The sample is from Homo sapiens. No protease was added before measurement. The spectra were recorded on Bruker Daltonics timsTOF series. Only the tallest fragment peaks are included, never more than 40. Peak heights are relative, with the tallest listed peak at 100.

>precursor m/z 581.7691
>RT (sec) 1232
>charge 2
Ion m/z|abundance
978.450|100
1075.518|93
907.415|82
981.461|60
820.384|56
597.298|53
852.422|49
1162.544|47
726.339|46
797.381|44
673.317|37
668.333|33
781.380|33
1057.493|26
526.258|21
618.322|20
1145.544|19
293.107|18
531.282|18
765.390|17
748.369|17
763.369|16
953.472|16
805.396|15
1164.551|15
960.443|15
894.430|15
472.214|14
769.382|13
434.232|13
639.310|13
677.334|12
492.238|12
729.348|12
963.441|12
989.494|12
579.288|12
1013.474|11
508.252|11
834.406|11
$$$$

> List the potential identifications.
SPASFKYAEY
Reliability: secure, 99%

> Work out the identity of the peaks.
978.450 (y8), 907.415 (y7), 981.461 (b9), 820.384 (y6), 852.422 (b8), 1162.544 (parent), 673.317 (y5), 781.380 (b7), 1057.493 (y9-H2O), 526.258 (int. SFKY), 618.322 (b6), 293.107 (y2-H2O), 531.282 (int. PASFK), 763.369 (b7-H2O), 953.472 (a9), 960.443 (y8-H2O), 472.214 (b5-H2O), 434.232 (int. ASFK), 492.238 (int. KYAE), 834.406 (b8-H2O)

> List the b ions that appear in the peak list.
b6, b7, b8 and b9.

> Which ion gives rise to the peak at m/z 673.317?
m/z 673.317 is labelled y5, which refers to the last 5 residues (KYAEY), charge 1+.